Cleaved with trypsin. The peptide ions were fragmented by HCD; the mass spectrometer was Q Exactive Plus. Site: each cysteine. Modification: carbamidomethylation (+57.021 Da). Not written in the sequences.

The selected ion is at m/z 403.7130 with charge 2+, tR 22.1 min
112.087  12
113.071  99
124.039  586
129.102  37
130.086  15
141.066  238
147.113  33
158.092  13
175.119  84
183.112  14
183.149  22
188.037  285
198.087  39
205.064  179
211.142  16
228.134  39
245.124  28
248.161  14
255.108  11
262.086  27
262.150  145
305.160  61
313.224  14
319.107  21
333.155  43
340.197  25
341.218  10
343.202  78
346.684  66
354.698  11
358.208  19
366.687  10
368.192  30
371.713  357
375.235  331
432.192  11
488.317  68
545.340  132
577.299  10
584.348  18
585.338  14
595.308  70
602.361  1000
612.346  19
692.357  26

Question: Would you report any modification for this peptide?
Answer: Yes, modified as follows: oxidation on M2.

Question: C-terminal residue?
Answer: Residue: arginine (R).

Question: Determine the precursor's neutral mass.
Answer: M = (m/z − 1.00728) × 2 = 805.411 Da.

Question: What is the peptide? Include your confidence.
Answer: GM[Oxidation]GGIISR
Match probability: 99%

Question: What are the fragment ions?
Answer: y1 (175.12), y2 (262.15), y3 (375.24), y4 (488.32), y5 (545.34), y6 (602.36), b2 (205.06), b3 (262.09), b4 (319.11), b5 (432.19), y1-17 (158.09), y2-17 (245.12), y3-17 (358.21), y6-18 (584.35), y6-17 (585.34), y7-17^2+ (366.69), b2-64 (141.07), b3-64 (198.09), b4-64 (255.11), b5-64 (368.19), p-64^2+ (371.71), internal GGI (228.13), internal GGII (341.22), Imm-R-17 (112.09)

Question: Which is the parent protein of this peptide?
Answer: Aminotransferase class I/classII large domain-containing protein (AXG93_4689s1670, A0A176WKI5), residues 273 to 280 (not unique: other genes encoding it, 1).

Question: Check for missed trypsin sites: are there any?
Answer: There are none.

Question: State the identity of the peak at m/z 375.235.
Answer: Ion y3 is the peak at m/z 375.235: the last 3 residues (ISR), charge 1+.